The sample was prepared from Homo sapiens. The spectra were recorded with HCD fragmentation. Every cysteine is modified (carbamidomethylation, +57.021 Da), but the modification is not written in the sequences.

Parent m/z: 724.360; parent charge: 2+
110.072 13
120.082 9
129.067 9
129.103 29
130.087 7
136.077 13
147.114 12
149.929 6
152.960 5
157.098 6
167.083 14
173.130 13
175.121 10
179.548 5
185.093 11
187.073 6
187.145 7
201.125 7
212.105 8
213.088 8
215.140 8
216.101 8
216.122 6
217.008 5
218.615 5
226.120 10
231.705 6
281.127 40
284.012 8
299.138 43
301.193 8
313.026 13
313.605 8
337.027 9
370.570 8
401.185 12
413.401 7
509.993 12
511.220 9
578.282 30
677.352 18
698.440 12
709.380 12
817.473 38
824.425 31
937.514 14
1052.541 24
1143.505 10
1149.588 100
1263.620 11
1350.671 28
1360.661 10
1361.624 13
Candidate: PSNPDLFVTASGDK
Est. probability: 0.99
Modified residues: none; Calculated mass: 1446.6991 Da; Matched intensity: 62%; Bonds covered: 9 of 13; Protein match: THO complex subunit 3 (THOC3, Q96J01); Location: 109-122; Taxon: Homo sapiens; Observed mass: 1446.705 Da
Ion assignments: 147.114 = y1, 578.282 = y6, 677.352 = y7, 824.425 = y8, 937.514 = y9, 1052.541 = y10, 1149.588 = y11, 1263.620 = y12, 1350.671 = y13, 185.093 = b2, 299.138 = b3, 511.220 = b5, 129.103 = y1-H2O, 130.087 = y1-NH3, 167.083 = b2-H2O, 281.127 = b3-H2O, 157.098 = a2, 173.130 = internal-VT-CO, 201.125 = internal-VT, 212.105 = internal-NP, 213.088 = internal-PD, 216.101 = internal-ASG, 120.082 = imm(F)